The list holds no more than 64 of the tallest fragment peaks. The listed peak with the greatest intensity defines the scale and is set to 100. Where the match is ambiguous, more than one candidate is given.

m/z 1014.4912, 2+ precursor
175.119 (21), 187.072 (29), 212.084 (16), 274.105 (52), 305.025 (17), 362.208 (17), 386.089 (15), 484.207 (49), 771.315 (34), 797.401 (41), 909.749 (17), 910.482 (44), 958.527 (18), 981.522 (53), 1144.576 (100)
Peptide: (-17.03)-QVSGESEALYALSFSGMIR, 0.90
PTMs: cyclisation to pyroglutamate on the N-terminus | Calculated mass: 2026.9670 Da | Mass error: +0.4 ppm | Backbone bonds with an ion: 7 of 18
Peak assignments: 175.119 y1; 187.072 internal GE; 274.105 internal SGE; 484.207 b5; 771.315 b8; 797.401 y7; 910.482 y8; 981.522 y9; 1144.576 y10

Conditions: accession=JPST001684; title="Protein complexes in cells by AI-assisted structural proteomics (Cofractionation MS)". The sample is from Bacillus subtilis subsp. subtilis str. 168. Recorded for this sample: strain: 168. Cleaved with trypsin. MS used: Q Exactive.